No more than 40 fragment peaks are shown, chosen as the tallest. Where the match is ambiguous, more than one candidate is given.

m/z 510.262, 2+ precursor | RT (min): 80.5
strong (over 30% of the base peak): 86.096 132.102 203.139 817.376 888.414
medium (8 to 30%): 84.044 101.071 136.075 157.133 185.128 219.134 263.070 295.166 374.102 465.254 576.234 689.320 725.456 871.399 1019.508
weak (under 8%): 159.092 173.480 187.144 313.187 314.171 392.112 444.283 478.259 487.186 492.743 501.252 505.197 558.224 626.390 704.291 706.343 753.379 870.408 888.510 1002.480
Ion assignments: b8 = 888.414 | b7 = 817.376 | L/I immonium = 86.096 | y1 = 132.102 | y2 = 203.139 | a2 = 157.133 | precursor = 1019.508 | b6 = 689.320 | b5 = 576.234 | internal EDM[Oxidation]-H2O = 374.102 | b2 = 185.128 | E-H2O immonium = 84.044 | internal DM[Oxidation] = 263.070 | Q immonium = 101.071 | internal EDM[Oxidation] = 392.112 | y4 = 444.283 | y6 = 706.343 | precursor-H2O++ = 501.252 | b8-H2O = 870.408 | b5-H2O = 558.224 | y3-H2O = 313.187 | precursor-CH4SO++ = 478.259 | b3 = 314.171 | b7-CH4SO = 753.379 | internal LEDM[Oxidation] = 505.197
Possible identities:
1. ALEDM[Oxidation]LQAL	90%
Modifications: oxidation on M5; Chemical formula: C43H74N10O16S; Monoisotopic mass: 1018.5005 Da; Explained intensity: 81%; Protein: Vesicle transport protein USE1 (USE1, Q9NZ43); Residues whose order the peaks leave open: A1-L2, D4-M5

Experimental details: Organism of origin: Homo sapiens. The sample: run type: fraction series; strain: SK-N-MC expressing HLA-A*02:01; material: cells; health: Ewing sarcoma; treatment: untreated; extract: HLA class I peptides (bb7.2 immunoprecipitation); fraction: 4. Enzyme field: none; sample not digested. Source instrument: Orbitrap Fusion.